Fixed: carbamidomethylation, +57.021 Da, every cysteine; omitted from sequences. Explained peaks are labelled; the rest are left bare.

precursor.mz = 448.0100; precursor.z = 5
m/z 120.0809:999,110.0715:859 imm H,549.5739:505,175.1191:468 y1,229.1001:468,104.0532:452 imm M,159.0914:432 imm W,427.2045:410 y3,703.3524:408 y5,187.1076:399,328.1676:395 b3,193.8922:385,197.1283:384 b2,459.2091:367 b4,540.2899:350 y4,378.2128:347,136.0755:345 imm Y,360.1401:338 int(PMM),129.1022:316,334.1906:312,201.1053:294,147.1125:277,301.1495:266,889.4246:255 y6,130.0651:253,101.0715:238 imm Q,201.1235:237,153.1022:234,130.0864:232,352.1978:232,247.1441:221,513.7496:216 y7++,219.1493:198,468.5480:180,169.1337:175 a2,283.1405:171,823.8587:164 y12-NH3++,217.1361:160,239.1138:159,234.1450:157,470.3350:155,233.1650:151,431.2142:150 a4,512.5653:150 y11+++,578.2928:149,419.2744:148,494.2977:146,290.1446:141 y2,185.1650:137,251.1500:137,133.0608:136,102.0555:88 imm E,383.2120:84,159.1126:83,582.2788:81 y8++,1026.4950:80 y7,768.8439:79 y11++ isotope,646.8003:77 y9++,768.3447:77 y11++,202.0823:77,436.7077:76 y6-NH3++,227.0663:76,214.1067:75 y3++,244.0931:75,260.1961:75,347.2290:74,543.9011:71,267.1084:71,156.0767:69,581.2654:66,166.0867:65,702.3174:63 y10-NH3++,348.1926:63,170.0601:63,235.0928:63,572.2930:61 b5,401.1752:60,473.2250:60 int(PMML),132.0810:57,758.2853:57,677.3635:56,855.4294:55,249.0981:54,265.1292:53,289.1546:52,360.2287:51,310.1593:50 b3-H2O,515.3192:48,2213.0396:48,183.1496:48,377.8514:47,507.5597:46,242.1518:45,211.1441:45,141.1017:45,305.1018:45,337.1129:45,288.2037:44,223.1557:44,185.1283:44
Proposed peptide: VPMMLQDQEHHWYLHDR with an M+1 precursor
Estimated probability: 90%
Elemental formula: C99H143N29O27S2
Calculated monoisotopic mass: 2234.0150 Da
Intensity explained: 42%
From protein: Kallistatin (SERPINA4, P29622)
Location: 243-259
Residues whose order the peaks leave open: V1-P2, D7-Q8

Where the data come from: Species sampled: Homo sapiens. The sample: extract: depleted plasma, basic reversed-phase peptide fraction; fraction: 3. Peptides were produced with trypsin as the protease. The technique used to fragment the peptides was HCD.